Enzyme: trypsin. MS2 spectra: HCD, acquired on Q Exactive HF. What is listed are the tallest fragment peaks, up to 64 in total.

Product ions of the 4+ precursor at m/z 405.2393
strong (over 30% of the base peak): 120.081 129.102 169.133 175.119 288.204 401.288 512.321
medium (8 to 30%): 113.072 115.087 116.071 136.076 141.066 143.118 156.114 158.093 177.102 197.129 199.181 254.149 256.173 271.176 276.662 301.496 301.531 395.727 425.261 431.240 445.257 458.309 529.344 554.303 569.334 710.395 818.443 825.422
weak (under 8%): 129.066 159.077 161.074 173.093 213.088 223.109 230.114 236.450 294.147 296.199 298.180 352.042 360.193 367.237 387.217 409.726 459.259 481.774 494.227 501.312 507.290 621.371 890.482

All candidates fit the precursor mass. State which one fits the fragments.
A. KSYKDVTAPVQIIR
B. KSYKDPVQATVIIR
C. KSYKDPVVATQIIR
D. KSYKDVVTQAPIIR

C. Series b and y, matched ions: 6 for A, 8 for B, 10 for C and 5 for D.

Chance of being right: 99%
Fragment annotation: immonium Y at 136.076 | y1-NH3 at 158.093 | int PV-CO at 169.133 | int AT at 173.093 | y1 at 175.119 | int PV at 197.129 | int DP at 213.088 | int TQ at 230.114 | b4++ at 254.149 | y2-NH3 at 271.176 | y2 at 288.204 | int PVV at 296.199 | b6++ at 360.193 | int PVVA at 367.237 | y3 at 401.288 | b7++ at 409.726 | b8++ at 459.259 | int SYKD at 494.227 | b4 at 507.290 | y4-NH3 at 512.321 | y4 at 529.344 | b7 at 818.443
Likely co-fragmented peptide: ADGFDGVEHLR (3+), giving y3 at 425.261 | y4 at 554.303 | y6 at 710.395 | y7 at 825.422